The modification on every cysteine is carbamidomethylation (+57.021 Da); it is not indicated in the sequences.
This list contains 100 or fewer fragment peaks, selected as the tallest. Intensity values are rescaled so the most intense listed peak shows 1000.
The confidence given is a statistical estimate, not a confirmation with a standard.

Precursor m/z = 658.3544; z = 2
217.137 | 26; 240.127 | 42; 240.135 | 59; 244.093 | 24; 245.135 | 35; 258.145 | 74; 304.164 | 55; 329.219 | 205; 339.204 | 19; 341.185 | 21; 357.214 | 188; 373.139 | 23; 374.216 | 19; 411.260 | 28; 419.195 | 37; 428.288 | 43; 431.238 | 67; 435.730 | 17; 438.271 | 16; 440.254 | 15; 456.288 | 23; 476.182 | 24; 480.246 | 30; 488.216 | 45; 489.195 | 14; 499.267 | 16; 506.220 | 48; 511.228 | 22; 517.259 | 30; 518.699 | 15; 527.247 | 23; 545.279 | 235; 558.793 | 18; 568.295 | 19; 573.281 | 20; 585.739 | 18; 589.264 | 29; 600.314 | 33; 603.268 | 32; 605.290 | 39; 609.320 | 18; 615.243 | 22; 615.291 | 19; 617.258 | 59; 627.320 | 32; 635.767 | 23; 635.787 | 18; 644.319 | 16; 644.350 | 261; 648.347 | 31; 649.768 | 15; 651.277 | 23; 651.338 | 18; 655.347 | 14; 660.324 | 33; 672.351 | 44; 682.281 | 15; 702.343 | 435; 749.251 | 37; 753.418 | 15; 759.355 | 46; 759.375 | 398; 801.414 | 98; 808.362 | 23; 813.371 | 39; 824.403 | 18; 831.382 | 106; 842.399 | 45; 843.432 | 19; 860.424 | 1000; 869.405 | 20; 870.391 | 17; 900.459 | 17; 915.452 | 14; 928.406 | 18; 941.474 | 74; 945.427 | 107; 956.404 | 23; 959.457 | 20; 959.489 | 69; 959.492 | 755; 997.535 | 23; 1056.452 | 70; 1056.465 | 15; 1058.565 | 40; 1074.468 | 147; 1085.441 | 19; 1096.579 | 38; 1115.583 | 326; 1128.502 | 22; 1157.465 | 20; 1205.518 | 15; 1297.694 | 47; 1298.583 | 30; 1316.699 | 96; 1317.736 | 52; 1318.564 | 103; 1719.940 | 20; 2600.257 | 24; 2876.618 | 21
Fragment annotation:
- y3 +QAR, 374.216
- y4 +G, 431.238
- y5 +N, 545.279
- y6 +V, 644.350
- y7 +D, 759.375
- y8 +T, 860.424
- y9 +V, 959.492
- y9 2+, 480.246
- y10 +V, 1058.565
- y11 +G, 1115.583
- b3 +VTG, 258.145
- b4 +V, 357.214
- b7 +VTD, 672.351
- y6-NH3, 627.320
- y9-H2O, 941.474
- b3-H2O, 240.135
- b4-H2O, 339.204
- b5-H2O, 438.271
- b8-H2O, 753.418
- a4, 329.219
Assignment: VTGVVTDVNGQAR, high
Modifications: none | Molecular formula: C54H94N18O20 | Monoisotopic mass: 1314.6892 Da | Error: +3.9 ppm | Share of listed intensity explained: 55% | Backbone bonds with an ion: 9 of 12 | Residues the ladder does not order: V1-T2, Q11-R13

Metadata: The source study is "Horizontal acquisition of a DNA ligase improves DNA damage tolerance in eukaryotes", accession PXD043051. Source species: Adineta vaga. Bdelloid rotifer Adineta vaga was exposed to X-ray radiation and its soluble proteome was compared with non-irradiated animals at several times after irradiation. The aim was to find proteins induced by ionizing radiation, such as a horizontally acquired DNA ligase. The sample: material: whole animal soluble protein extract. The protein sample was treated with trypsin for digestion. MS instrument: timsTOF Pro.